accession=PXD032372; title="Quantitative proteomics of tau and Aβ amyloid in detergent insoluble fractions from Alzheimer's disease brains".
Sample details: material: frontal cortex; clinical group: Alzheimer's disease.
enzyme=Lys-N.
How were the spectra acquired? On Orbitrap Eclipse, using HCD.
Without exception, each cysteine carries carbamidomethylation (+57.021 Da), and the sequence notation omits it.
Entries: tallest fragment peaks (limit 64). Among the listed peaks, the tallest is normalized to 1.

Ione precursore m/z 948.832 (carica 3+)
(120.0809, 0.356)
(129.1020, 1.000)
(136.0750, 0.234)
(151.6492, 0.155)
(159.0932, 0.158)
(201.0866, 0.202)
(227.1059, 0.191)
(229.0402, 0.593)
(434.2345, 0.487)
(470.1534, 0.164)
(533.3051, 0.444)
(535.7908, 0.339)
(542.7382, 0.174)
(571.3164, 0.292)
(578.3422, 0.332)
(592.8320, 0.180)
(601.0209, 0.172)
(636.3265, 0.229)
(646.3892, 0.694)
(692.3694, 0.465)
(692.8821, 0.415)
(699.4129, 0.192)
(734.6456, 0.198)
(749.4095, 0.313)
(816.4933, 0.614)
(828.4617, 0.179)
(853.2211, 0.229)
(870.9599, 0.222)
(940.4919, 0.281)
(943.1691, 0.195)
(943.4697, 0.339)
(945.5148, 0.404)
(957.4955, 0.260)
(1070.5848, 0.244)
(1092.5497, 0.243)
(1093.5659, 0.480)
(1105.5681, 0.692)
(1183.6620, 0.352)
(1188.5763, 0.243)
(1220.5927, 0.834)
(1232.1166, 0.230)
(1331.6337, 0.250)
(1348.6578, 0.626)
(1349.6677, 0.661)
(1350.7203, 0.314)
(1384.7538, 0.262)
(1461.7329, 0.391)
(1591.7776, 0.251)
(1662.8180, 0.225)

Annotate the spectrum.
434.2345 = y(4); 533.3051 = y(5); 646.3892 = y(6); 816.4933 = y(8); 1105.5681 = y(10); 1220.5927 = y(11); 1348.6578 = y(12); 1461.7329 = y(13); 571.3164 = b(5); 699.4129 = b(6); 828.4617 = b(7); 957.4955 = b(8); 1070.5848 = b(9); 535.7908 = b(9)++; 1183.6620 = b(10); 692.3694 = b(12)++; 1331.6337 = y(12)-NH3; 1349.6677 = y(24)-H2O++; 120.0809 = b(2)-H2O++; 943.1691 = prec-NH3+++; 201.0866 = int(AE)

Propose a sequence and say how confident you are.
KQNLSKEELIAELQDCEGLIVRSAT - confident, 99%

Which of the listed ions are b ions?
b5, b6, b7, b8, b9, b10 and b12.

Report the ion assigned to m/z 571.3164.
The signal at m/z 571.3164 is annotated b(5): the first 5 residues (KQNLS), charge 1+.

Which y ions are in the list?
y4, y5, y6, y8, y10, y11, y12 and y13.

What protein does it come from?
D-3-phosphoglycerate dehydrogenase (PHGDH, O43175), residues 33 to 57.